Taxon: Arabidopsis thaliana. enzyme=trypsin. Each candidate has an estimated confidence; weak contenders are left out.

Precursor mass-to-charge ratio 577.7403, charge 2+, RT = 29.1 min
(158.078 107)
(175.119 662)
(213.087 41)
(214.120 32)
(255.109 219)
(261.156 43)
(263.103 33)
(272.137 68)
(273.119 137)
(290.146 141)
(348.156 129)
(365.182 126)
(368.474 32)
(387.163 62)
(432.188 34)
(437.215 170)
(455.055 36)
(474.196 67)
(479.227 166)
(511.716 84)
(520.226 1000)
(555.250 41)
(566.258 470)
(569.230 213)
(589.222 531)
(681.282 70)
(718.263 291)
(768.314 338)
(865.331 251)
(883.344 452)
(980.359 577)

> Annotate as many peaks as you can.
175.119 y1
290.146 y2
437.215 y3
566.258 y4
681.282 y5
768.314 y6
883.344 y7
520.226 y8²⁺
272.137 b2
387.163 b3
474.196 b4
589.222 b5
718.263 b6
865.331 b7
980.359 b8
273.119 y2-NH3
511.716 y8-NH3²⁺
255.109 b2-NH3
569.230 parent-NH3²⁺
263.103 int. FD

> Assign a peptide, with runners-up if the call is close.
DRDSDEFDR (0.99)

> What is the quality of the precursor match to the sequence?
The theoretical value, m/z 577.7391, yields a relative error of +2.1 ppm.

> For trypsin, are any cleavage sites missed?
Yes, 1; the enzyme did not cut after R2.